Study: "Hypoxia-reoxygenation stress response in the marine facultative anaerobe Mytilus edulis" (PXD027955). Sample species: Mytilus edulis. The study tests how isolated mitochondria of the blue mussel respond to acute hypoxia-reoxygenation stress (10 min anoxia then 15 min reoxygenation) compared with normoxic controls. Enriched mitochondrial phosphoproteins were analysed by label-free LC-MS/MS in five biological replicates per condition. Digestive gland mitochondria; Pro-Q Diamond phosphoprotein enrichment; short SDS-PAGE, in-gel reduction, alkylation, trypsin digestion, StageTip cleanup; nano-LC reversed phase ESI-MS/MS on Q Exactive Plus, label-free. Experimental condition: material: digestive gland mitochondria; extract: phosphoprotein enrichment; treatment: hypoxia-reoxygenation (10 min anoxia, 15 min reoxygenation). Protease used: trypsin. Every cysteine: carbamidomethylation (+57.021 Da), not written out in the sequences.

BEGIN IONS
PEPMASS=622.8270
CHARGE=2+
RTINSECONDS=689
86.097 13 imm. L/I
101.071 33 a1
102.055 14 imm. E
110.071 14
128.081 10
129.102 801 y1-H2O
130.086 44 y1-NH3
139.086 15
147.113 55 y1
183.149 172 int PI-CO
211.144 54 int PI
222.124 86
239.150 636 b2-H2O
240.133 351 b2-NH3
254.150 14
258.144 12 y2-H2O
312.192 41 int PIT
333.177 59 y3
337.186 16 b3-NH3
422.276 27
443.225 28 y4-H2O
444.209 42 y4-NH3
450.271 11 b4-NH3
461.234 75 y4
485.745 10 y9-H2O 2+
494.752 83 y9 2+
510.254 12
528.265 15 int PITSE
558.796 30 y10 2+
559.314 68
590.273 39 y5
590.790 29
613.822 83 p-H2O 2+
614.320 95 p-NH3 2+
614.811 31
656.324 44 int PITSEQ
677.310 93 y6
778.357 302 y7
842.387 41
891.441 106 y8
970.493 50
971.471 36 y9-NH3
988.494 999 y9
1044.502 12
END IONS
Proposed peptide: QKPITSEQGEK, 99%
Modified residues: none | Chemical formula: C52H89N15O20 | Explained intensity: 91% | Backbone bonds with an ion: 9 of 10 | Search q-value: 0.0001 | Organism: Mytilus edulis | Order not shown by the fragments: G9-E10